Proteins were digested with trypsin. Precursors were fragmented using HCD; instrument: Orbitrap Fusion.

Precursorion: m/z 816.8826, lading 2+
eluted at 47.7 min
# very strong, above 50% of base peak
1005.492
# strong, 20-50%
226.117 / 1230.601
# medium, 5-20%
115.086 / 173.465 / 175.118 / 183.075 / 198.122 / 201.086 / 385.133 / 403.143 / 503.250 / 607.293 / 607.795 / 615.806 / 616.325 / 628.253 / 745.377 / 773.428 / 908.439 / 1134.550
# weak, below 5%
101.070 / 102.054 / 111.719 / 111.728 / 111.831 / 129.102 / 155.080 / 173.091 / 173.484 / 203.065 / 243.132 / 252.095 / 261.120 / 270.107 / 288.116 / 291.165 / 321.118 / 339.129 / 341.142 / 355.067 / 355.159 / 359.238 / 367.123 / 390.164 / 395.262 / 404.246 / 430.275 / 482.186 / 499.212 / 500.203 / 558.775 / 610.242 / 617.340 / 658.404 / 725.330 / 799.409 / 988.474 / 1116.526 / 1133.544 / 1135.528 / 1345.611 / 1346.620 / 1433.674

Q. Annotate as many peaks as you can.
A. 101.070 Q immonium | 102.054 a1 | 173.091 a2 | 175.118 y1 | 183.075 b2-H2O | 198.122 internal-PQ-CO | 201.086 b2 | 203.065 internal-SD | 226.117 internal-PQ | 261.120 internal-PY | 270.107 b3-H2O | 288.116 b3 | 341.142 internal-DPQ | 359.238 y3 | 385.133 b4-H2O | 390.164 internal-PYE | 403.143 b4 | 430.275 y4 | 482.186 b5-H2O | 503.250 y9^2 | 607.293 y11-NH3^2 | 607.795 y11-NH3^2 iso1 | 610.242 b6-H2O | 615.806 y11^2 | 628.253 b6 | 745.377 y7 | 908.439 y8 | 988.474 y9-NH3 | 1005.492 y9 | 1116.526 y10-NH3 | 1133.544 y10 | 1134.550 y10 iso1 | 1230.601 y11

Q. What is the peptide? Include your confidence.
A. EASDPQPYEGEAALR - 0.99

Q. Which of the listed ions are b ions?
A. b2, b3, b4 and b6.

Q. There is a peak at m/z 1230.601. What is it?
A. mz=1230.601; ion=y11; description=the last 11 residues (PQPYEGEAALR), charge 1+

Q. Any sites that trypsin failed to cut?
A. No missed cleavages.

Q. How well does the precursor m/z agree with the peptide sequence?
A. The error is +4.8 ppm relative to the theoretical m/z of 816.8786.